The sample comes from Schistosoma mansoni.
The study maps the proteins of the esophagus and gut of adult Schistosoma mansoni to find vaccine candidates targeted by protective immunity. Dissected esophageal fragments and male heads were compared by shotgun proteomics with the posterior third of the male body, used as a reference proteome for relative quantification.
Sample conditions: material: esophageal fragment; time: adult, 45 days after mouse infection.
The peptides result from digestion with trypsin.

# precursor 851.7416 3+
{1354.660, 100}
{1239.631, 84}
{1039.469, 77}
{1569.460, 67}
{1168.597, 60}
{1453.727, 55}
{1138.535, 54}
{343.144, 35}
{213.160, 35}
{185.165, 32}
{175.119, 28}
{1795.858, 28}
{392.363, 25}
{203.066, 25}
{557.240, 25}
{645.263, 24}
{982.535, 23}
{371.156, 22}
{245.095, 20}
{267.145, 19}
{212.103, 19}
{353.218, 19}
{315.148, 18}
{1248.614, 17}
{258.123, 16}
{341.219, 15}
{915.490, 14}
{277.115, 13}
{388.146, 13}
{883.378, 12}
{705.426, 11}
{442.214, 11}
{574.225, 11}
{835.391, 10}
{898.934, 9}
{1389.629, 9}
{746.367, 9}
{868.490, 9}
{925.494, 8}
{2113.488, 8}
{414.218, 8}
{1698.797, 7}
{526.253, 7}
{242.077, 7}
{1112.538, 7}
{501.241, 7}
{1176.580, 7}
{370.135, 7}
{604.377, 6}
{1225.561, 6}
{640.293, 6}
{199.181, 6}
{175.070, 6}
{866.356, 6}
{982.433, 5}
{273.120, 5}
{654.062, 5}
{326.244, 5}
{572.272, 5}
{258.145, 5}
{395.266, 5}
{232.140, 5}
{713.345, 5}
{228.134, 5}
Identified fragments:
mz,ion
175.119,y1 +R
604.377,y5
705.426,y6 +T
353.218,y6²⁺
868.490,y7 +Y
982.535,y8 +N
1168.597,y10 +GE
1239.631,y11 +A
1354.660,y12 +D
1453.727,y13 +V
1795.858,y17
203.066,b2 +DS
388.146,b4 +GQ
574.225,b5 +W
645.263,b6 +A
242.077,b3-H2O
370.135,b4-H2O
175.070,a2
212.103,internal PGG
258.123,internal WA
273.120,internal SGQ
343.144,internal PGGM
442.214,internal PGGMV
557.240,internal PGGMVD
Peptide: DSGQWAIPGGMVDAGENYTSTLKR 99%
Formula: C109H169N31O38S; Error: +2.5 ppm; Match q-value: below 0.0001
Likely co-fragmented peptide: VIISAPSADAPM(+15.99)FVVGVNENSYEK (3+), giving b2 213.160, b3 326.244, y4 526.253, y5 640.293, y7 883.378, b10 925.494, y9 1039.469, y10 1138.535